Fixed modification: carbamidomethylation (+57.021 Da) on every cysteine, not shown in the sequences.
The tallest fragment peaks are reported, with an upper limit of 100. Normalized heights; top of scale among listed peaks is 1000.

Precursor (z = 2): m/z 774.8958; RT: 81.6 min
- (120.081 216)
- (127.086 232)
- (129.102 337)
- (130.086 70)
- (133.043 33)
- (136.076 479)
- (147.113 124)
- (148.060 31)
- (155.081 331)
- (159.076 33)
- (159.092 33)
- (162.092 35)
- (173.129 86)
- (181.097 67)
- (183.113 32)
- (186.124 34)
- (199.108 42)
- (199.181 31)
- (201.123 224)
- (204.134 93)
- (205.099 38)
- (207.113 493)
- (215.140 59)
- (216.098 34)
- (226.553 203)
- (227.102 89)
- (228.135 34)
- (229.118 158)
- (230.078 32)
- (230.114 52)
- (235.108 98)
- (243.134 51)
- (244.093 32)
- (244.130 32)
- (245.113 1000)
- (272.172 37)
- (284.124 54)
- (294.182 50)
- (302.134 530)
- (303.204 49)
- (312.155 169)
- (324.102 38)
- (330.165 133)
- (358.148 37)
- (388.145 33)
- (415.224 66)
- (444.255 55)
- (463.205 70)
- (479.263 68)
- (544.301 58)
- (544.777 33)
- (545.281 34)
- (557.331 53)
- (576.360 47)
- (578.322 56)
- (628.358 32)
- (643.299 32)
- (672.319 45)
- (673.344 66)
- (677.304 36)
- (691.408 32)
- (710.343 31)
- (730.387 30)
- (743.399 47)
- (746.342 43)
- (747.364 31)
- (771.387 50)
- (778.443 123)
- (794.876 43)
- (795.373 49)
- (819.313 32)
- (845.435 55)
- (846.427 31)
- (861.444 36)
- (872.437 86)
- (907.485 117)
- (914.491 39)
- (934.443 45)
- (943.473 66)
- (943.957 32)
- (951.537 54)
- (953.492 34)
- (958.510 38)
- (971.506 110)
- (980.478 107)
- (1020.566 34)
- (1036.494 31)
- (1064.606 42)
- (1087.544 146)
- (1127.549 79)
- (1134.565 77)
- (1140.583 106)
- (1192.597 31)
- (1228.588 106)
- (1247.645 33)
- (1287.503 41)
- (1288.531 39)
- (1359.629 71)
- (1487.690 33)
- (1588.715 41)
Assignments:
ion	m/z
y2	245.113
y3	302.134
Imm-Y	136.076
b2	201.123
y10-H2O	1087.544
b9	971.506
y2-H2O	227.102
a2	173.129
b8	872.437
b10	1134.565
y4	415.224
y3-H2O	284.124
b5	557.331
b7	743.399
b9-H2O	953.492
b11	1247.645
b2-H2O	183.113
b6	628.358
y1	148.060
Sequence: SIKDIADEVYLGPE, very high
PTMs: none
Error: +3.3 ppm
Protein's organism: Fervidobacterium pennivorans
Measured neutral mass: 1547.777 Da
Cleavage: one end was not made by the enzyme

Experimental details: Organism: Fervidobacterium pennivorans DSM 9078. Digestion enzyme: trypsin. Spectra from Orbitrap Exploris 480.